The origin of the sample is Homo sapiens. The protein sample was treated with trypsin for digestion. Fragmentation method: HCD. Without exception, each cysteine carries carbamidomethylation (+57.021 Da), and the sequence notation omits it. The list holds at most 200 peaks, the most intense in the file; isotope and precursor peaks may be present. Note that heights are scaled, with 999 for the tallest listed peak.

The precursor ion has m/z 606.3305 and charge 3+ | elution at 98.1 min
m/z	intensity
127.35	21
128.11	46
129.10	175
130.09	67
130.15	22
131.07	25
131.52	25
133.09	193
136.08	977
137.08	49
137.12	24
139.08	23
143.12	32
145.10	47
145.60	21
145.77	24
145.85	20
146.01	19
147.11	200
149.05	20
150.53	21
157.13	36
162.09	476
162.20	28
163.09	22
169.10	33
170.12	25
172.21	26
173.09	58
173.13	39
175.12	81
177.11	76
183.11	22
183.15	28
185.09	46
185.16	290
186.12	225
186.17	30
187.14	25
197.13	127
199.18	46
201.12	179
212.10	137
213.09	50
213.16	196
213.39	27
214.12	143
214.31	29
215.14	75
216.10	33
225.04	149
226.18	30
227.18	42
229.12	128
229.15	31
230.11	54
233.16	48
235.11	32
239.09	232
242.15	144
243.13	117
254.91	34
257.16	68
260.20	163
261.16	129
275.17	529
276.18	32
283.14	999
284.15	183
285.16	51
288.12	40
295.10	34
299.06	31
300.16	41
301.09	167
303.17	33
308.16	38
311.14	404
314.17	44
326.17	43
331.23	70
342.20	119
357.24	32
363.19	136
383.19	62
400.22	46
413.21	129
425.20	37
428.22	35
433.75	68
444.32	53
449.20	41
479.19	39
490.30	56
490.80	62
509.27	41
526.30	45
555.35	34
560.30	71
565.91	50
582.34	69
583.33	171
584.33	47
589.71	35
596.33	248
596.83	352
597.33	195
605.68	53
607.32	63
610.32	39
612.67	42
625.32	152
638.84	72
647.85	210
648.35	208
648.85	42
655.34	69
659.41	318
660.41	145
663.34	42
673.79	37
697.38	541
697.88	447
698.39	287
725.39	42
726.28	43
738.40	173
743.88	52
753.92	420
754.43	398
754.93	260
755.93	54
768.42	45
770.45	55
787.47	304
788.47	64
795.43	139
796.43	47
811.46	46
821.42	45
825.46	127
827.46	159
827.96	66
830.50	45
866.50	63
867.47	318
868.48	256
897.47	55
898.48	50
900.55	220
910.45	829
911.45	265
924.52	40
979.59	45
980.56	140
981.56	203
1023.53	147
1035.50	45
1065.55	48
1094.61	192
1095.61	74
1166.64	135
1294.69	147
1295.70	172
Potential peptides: {"YFIVEADIKEFTTLK": "99%"}
Mods: none; Molecular formula: C87H133N17O25; Calculated mass: 1815.9659 Da; Cleavages seen: 11 of 14; Organism: Homo sapiens; Neutral mass: 1815.970 Da; Order taken from the database: E10-T13
Labelled peaks: 283.14 = a2, 136.08 = imm(Y), 697.38 = y12++, 697.88 = y12++ isotope, 753.92 = y13++, 311.14 = b2, 754.43 = y13++ isotope, 698.39 = y12++ 2nd isotope, 754.93 = y13++ 2nd isotope, 647.85 = y11++, 648.35 = y11++ isotope, 147.11 = y1, 1094.61 = y9, 284.15 = a2 isotope, 129.10 = y1-H2O, 738.40 = y6, 1295.70 = y11 isotope, 583.33 = y10++, 260.20 = y2, 827.46 = y14++, 1294.69 = y11, 342.20 = int IVE, 1095.61 = y9 isotope, 638.84 = y11-H2O++, 433.75 = y7++, 130.09 = y1-NH3, 827.96 = y14++ isotope, 866.50 = y7, 490.80 = y8++ isotope, 490.30 = y8++, 137.08 = imm(Y) isotope, 979.59 = y8, 648.85 = y11++ 2nd isotope, 300.16 = int VEA